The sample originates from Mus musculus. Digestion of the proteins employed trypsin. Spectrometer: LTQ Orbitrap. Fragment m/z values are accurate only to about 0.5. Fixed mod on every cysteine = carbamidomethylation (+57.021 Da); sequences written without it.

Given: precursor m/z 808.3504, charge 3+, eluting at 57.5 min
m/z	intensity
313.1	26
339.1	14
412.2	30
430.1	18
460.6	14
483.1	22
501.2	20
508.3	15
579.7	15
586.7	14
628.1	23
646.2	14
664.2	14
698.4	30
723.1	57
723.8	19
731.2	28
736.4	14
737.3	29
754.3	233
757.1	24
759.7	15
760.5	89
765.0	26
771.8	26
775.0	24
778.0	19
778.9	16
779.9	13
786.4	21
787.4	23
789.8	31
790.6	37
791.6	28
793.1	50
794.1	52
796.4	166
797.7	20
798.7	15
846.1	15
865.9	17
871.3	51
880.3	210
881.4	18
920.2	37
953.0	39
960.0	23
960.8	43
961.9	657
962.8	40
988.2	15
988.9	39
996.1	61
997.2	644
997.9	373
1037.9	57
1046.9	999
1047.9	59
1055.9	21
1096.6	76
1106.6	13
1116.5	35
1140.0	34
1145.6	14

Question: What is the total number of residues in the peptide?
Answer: A total of 20 residues.

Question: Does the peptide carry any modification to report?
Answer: Yes, it bears a heavy SILAC label on K20.

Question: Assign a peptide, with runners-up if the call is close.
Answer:
- GSSVVAYEGQSWHDYCFHCK(+6) (firm, 99%)

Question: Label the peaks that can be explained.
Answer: {"412.2": "b_5-H2O", "501.2": "b_6", "754.3": "y_18-H2O³⁺", "760.5": "y_18³⁺", "787.4": "y_11²⁺", "880.3": "y_13²⁺", "961.9": "y_14²⁺", "997.2": "y_15²⁺", "1046.9": "y_16²⁺", "1055.9": "b_18²⁺", "1096.6": "y_17²⁺", "1140.0": "y_18²⁺"}

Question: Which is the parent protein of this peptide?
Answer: Four and a half LIM domains protein 1 (Fhl1, P97447), residues 234 to 253.